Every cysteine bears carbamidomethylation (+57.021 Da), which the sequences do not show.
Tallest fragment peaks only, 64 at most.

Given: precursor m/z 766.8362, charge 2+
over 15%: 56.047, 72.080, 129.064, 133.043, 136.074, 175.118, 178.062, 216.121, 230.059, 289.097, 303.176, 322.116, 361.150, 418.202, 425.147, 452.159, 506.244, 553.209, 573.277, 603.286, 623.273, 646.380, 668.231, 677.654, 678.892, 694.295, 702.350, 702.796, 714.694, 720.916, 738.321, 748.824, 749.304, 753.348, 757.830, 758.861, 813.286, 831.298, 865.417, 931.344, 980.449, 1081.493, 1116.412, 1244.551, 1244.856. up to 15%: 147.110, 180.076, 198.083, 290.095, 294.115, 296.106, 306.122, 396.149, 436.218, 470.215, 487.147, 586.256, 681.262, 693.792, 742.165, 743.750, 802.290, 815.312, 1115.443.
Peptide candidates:
1) GACYTDYVNADQR (confidence 0.90)
PTMs: only the fixed ones
Precursor error: +14.1 ppm
Bond coverage: 11 of 12
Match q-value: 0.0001
Source protein: Respiratory nitrate reductase subunit alpha (narG, I3R9M9)
Position in protein: 156-168
Species: Haloferax mediterranei
Assignments: 175.12 = y1, 303.18 = y2, 418.20 = y3, 603.29 = y5, 702.35 = y6, 865.42 = y7, 980.45 = y8, 1081.49 = y9, 1244.55 = y10, 702.80 = y11^2, 738.32 = y12^2, 129.06 = b2, 289.10 = b3, 452.16 = b4, 553.21 = b5, 668.23 = b6, 831.30 = b7, 1115.44 = b10, 586.26 = y5-NH3, 693.79 = y11-H2O^2, 694.30 = y11-NH3^2, 813.29 = b7-H2O, 757.83 = p-H2O^2, 425.15 = int CYT, 72.08 = immonium V, 133.04 = immonium C(cam), 136.07 = immonium Y

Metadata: The sample under study is from Haloferax mediterranei ATCC 33500. The study characterises the membrane proteome of the haloarchaeon Haloferax mediterranei grown anaerobically with nitrate (denitrifying conditions). Membranes were solubilised with Triton X-100 into micelles, which were enriched for denitrification enzymes by two anion-exchange chromatography steps, and the crude extract and eluates were analysed by LC-MS/MS. The digestion used trypsin. Precursor fragmentation: CID.